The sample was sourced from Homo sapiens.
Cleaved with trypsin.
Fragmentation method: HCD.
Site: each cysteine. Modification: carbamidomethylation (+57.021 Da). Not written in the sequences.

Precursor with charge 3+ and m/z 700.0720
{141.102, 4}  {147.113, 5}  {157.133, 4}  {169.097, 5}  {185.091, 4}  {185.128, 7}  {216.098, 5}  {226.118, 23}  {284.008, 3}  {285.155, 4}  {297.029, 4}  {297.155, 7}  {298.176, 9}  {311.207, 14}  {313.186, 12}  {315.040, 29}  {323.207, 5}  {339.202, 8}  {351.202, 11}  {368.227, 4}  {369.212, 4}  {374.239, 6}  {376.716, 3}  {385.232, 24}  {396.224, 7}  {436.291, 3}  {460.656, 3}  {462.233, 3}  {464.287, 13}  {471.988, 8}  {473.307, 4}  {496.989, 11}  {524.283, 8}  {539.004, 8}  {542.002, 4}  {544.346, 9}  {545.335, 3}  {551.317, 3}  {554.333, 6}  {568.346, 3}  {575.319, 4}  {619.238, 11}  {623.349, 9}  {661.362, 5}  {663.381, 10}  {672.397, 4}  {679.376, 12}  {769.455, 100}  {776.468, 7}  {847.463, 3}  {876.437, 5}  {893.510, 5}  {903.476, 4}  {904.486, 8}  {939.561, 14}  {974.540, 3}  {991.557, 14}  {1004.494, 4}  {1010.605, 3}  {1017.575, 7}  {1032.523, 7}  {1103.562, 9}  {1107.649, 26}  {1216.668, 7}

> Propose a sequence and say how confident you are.
LAQPGPVLSQPAGIPQAVQVK - 0.99

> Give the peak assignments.
141.102 = PA-CO internal | 147.113 = y1 | 157.133 = a2 | 169.097 = PA internal | 185.128 = b2 | 216.098 = SQ internal | 226.118 = QP internal | 297.155 = AQP internal | 313.186 = b3 | 339.202 = IPQ internal | 351.202 = PGPV internal | 374.239 = y3 | 376.716 = y7-NH3^2+ | 385.232 = y7^2+ | 396.224 = GIPQ internal | 464.287 = PGPVL internal | 473.307 = y4 | 524.283 = PQAVQ internal | 544.346 = y5 | 551.317 = PGPVLS internal | 554.333 = y11^2+ | 623.349 = PQAVQV internal | 663.381 = b7 | 672.397 = y6 | 769.455 = y7 | 776.468 = b8 | 893.510 = y18^2+ | 939.561 = y9 | 991.557 = b10 | 1010.605 = y10 | 1107.649 = y11 | 1216.668 = b13